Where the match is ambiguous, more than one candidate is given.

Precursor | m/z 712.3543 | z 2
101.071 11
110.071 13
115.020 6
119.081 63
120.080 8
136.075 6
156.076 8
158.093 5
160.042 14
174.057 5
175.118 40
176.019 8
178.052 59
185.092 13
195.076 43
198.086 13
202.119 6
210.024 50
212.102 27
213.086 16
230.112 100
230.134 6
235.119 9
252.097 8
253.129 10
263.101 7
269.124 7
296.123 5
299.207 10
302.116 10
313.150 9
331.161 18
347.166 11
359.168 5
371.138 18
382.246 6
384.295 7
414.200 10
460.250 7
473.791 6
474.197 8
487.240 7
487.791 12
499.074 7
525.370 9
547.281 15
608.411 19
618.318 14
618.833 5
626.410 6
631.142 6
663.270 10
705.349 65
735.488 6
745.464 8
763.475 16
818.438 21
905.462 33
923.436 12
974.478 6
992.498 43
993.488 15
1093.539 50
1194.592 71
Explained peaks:
230.112,b2
1194.592,y12
705.349,y7
1093.539,y11
992.498,y10
175.118,y1
905.462,y9
212.102,b2-H2O
818.438,y8
331.161,b3
213.086,b2-NH3
547.281,y5
618.318,y6
347.166,y3
101.071,imm Q
414.200,b4-H2O
313.150,b3-H2O
460.250,y4
974.478,y10-H2O
202.119,a2
158.093,y1-NH3
Best match: TQTTSSLSASLGDR
Posterior probability: 0.99
Modifications: none
Molecular formula: C56H98N18O25
Calculated monoisotopic mass: 1422.6951 Da
Precursor error: -0.7 ppm
Matched intensity: 50%
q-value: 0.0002
Measured neutral mass: 1422.694 Da
Order not shown by the fragments: T1-Q2, G12-D13

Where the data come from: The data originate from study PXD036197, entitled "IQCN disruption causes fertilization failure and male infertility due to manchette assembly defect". The sample was prepared from Mus musculus. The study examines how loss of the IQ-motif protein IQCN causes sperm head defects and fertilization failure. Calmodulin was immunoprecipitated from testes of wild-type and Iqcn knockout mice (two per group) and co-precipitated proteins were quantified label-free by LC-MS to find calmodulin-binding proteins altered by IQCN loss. Sample conditions: strain: C57BL/6J; material: testis; time: 8 weeks of age; extract: calmodulin immunoprecipitation eluate. The sample was digested using trypsin. Instrument of acquisition: Q Exactive HF. Fragment m/z values are singly charged equivalents where a charge could be assigned, and as recorded otherwise.